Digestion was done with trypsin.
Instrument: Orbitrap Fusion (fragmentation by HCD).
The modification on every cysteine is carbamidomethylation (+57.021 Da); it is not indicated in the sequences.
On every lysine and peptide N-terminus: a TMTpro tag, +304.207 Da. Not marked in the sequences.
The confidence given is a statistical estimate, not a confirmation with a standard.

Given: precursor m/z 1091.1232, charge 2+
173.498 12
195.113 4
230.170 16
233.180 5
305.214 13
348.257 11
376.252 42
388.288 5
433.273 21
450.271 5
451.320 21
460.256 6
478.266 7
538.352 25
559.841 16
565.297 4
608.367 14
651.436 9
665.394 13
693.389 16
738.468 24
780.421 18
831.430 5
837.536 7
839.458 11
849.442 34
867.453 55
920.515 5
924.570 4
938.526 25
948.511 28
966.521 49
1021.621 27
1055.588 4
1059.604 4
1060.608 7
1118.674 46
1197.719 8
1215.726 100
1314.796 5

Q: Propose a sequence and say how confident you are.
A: AGPYSSVPPPSVSLSK
Posterior probability: 0.99
Runners-up: -

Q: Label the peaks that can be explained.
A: y1 at 451.320, y2 at 538.352, y3 at 651.436, y4 at 738.468, y5 at 837.536, y6 at 924.570, y7 at 1021.621, y8 at 1118.674, y8^2+ at 559.841, y9 at 1215.726, y9^2+ at 608.367, y10 at 1314.796, b1 at 376.252, b2 at 433.273, b4 at 693.389, b5 at 780.421, b6 at 867.453, b7 at 966.521, y9-H2O at 1197.719, b6-H2O at 849.442, b7-H2O at 948.511, a1 at 348.257, a4 at 665.394, a6 at 839.458, a7 at 938.526, PP internal at 195.113, PPPSV internal at 478.266, PPPSVS internal at 565.297, intact tag at 305.214

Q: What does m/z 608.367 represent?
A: That peak, m/z 608.367, is y9^2+: the last 9 residues (PPPSVSLSK), charge 2+.

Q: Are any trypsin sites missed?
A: Missed cleavages: none.